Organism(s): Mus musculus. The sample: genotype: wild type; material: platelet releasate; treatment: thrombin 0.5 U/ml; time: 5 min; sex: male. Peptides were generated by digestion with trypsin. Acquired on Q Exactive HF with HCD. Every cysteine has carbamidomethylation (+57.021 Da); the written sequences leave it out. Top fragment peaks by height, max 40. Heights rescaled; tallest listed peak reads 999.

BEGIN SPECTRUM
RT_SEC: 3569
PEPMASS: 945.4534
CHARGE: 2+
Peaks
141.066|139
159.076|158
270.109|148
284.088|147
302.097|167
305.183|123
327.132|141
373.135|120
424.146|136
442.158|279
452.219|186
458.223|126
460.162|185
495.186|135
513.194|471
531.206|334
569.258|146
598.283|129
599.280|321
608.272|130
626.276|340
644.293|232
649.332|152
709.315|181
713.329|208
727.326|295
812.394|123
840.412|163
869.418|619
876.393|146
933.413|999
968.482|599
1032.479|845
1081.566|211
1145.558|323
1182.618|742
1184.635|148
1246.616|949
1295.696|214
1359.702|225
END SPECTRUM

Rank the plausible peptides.
* GTEGDAITIVGYNFM[Oxidation]SAK: 99%

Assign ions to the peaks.
141.066 (b2-H2O+) | 159.076 (b2+) | 270.109 (b3-H2O+) | 284.088 (internal-EGD-H2O) | 302.097 (internal-EGD) | 305.183 (y3+) | 327.132 (b4-H2O+) | 373.135 (internal-EGDA) | 442.158 (b5-H2O+) | 452.219 (y4+) | 460.162 (b5+) | 513.194 (b6-H2O+) | 531.206 (b6+) | 599.280 (y5+) | 626.276 (b7-H2O+) | 644.293 (b7+) | 649.332 (y6-CH4SO+) | 713.329 (y6+) | 727.326 (b8-H2O+) | 812.394 (y7-CH4SO+) | 840.412 (b9-H2O+) | 869.418 (y8-CH4SO+) | 876.393 (y7+) | 933.413 (y8+) | 968.482 (y9-CH4SO+) | 1032.479 (y9+) | 1081.566 (y10-CH4SO+) | 1145.558 (y10+) | 1182.618 (y11-CH4SO+) | 1246.616 (y11+) | 1295.696 (y12-CH4SO+) | 1359.702 (y12+)

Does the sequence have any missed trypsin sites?
There are none.

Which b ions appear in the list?
b2, b5, b6 and b7.

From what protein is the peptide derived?
Serine protease inhibitor A3B (Serpina3b, Q8BYY9), residues 367 to 384.

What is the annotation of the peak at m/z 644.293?
m/z 644.293 is assigned as b7+, that is, the first 7 residues (GTEGDAI), charge 1+.